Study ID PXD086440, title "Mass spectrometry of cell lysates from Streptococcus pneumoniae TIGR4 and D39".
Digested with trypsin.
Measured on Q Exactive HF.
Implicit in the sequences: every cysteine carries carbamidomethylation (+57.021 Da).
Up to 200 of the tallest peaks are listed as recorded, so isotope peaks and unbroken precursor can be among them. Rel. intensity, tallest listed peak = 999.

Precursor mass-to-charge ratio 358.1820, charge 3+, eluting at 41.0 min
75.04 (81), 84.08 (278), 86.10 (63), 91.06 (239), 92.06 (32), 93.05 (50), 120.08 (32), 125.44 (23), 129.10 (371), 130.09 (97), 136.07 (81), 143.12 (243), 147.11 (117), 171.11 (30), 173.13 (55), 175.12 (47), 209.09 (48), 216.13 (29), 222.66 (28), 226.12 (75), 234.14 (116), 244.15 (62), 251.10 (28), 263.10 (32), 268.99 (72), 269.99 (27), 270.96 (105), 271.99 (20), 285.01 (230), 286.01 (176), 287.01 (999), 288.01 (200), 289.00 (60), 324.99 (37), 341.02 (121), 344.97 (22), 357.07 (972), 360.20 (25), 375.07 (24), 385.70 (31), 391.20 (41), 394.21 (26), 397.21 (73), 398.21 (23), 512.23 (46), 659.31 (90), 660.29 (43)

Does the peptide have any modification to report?
No, nothing to report.

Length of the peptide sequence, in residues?
It has 9 residues.

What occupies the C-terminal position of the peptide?
K, lysine.

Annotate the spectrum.
y1-H2O = 129.10, imm. K-NH3 = 84.08, a2 = 143.12, y1 = 147.11, y2 = 234.14, y5 = 659.31, imm. Y = 136.07, y3 = 397.21, y4 = 512.23, DKF internal = 391.20, imm. F = 120.08, y6-NH3^2 = 385.70, b2 = 171.11, y2-H2O = 216.13, y6^2 = 394.21, y3 iso1 = 398.21

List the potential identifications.
  AVDKFDYSK - 0.99

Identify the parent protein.
RNA polymerase sigma factor SigA (sigA, P0A4I9, Streptococcus pneumoniae), residues 171 to 179.